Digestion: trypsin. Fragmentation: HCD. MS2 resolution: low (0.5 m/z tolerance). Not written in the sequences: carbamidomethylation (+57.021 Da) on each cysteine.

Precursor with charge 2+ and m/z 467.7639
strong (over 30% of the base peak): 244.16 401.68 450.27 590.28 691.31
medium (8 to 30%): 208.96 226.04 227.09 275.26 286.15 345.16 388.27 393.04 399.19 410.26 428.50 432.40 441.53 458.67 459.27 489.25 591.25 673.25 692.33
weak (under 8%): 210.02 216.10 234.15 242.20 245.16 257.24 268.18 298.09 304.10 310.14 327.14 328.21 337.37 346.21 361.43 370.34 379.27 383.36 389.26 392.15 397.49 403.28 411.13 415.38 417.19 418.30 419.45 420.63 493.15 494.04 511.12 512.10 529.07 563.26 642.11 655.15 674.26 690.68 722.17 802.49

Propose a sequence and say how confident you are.
DQTTTIKK
Probability: 0.99

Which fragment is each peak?
y(2) +KK: 275.26
y(3) +I: 388.27
y(4) +T: 489.25
y(5) +T: 590.28
y(6) +T: 691.31
y(7)²⁺ +Q: 410.26
b(2) +DQ: 244.16
b(3) +T: 345.16
y(2)-H2O: 257.24
y(3)-H2O: 370.34
y(7)-NH3: 802.49
b(2)-H2O: 226.04
b(2)-NH3: 227.09
b(3)-H2O: 327.14
a(2): 216.10
p-H2O²⁺: 458.67
y(5)+i: 591.25
y(6)+i: 692.33

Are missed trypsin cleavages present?
1, after K7.